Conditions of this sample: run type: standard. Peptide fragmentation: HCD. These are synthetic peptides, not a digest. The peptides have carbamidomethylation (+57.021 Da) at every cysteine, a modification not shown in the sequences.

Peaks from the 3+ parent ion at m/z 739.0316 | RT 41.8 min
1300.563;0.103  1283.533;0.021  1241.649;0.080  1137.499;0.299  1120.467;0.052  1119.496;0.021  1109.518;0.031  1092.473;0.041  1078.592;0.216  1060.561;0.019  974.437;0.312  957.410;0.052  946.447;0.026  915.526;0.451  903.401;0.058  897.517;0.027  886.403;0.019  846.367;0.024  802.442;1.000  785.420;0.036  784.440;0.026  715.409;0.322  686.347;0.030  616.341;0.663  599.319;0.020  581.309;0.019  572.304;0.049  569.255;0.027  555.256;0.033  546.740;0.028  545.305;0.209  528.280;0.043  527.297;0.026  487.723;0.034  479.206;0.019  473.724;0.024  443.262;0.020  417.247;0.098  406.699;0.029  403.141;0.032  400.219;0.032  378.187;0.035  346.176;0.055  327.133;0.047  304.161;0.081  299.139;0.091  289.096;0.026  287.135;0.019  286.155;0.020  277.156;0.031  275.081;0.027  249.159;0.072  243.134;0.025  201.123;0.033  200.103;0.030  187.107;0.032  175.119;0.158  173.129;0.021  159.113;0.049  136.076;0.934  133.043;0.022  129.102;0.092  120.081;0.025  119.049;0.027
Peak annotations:
mz,ion
802.442,y7
136.076,imm Y
616.341,y5
915.526,y8
715.409,y6
974.437,b9
1137.499,b10
1078.592,y9
545.305,y4
175.119,y1
1300.563,b11
417.247,y3
299.139,internal-YY-CO
304.161,y2
1241.649,y10
249.159,internal-YL-CO
903.401,b8
1120.467,b10-NH3
957.410,b9-NH3
572.304,b5
159.113,internal-SV-CO
327.133,internal-YY
528.280,y4-NH3
785.420,y7-NH3
487.723,b9 2+
201.123,internal-SL
400.219,y3-NH3
187.107,internal-SV
403.141,internal-NCGA
277.156,internal-YL
686.347,b6
200.103,internal-AQ
897.517,y8-H2O
275.081,internal-NC
569.255,b10 2+
946.447,a9
527.297,y4-H2O
289.096,internal-CGA
243.134,internal-LE
133.043,imm C(cam)
1119.496,b10-H2O
1283.533,b11-NH3
173.129,internal-SL-CO
599.319,y5-NH3
443.262,b4
479.206,b9-NH3 2+
287.135,y2-NH3
Call: KNSLENCGAYYLSVAQLER (99%)
Theoretical neutral mass: 2214.0739 Da
Intensity explained: 92%
Bonds covered: 14 of 18